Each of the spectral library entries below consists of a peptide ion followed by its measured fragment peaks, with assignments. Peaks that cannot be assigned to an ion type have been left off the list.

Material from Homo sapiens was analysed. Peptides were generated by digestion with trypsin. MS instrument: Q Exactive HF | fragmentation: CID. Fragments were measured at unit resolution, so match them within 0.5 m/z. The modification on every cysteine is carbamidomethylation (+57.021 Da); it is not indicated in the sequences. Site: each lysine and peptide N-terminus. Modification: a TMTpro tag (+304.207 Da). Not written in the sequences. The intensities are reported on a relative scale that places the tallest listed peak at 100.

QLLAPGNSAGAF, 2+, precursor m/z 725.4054
365.21=4 y4 | 433.27=21 b1 | 452.22=5 y5 | 518.32=4 a2 | 546.36=25 b2 | 631.35=11 a3 |
659.44=100 b3 | 702.39=12 a4 or y8-H2O | 703.36=19 y8-NH3 | 704.34=11 y8-NH3 iso1 | 720.35=16 y8 | 730.47=35 b4 |
791.41=23 y9 | 998.61=4 b7 | 999.59=9 y11-H2O
Match confidence: 0.99

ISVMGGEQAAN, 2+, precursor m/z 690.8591
418.28=13 b1 | 514.20=7 y5-H2O | 589.32=100 y6 | 590.18=19 y6 iso1 | 604.45=15 b3 | 605.47=6 b3 iso1 |
646.21=13 y7 | 682.05=50 prec-H2O 2+ | 735.42=13 b4 | 764.44=13 a5 | 777.21=7 y8 | 849.48=7 b6 |
963.45=11 y10 | 978.52=9 b7 | 1106.48=6 b8 | 1220.66=9 a10
Match confidence: 0.99

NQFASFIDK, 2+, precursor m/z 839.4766
419.28=17 b1 | 451.32=95 y1 | 452.32=6 y1 iso1 | 519.30=5 a2 | 547.31=20 b2 | 566.37=39 y2 |
567.21=4 y2 iso1 | 666.39=10 a3 | 679.44=33 y3 | 680.36=6 y3 iso1 | 694.41=34 b3 | 695.36=5 b3 iso1 |
737.35=6 a4 | 765.37=43 b4 | 766.37=8 b4 iso1 | 824.40=5 a5 | 826.47=18 y4 | 827.45=5 y4 iso1 |
830.95=43 prec-H2O 2+ | 852.46=14 b5 | 913.55=47 y5 | 914.55=9 y5 iso1 | 971.49=4 a6 | 981.52=16 b6-H2O |
984.58=35 y6 | 985.54=7 y6 iso1 | 999.53=20 b6 | 1000.51=4 b6 iso1 | 1112.59=37 b7 | 1113.56=10 b7 iso1 |
1131.65=23 y7 | 1132.62=7 y7 iso1 | 1210.69=7 b8-NH3 | 1227.60=100 b8 | 1228.57=33 b8 iso1 | 1242.68=8 y8-NH3 |
1259.66=13 y8 | 1260.68=4 y8 iso1
Match confidence: 0.99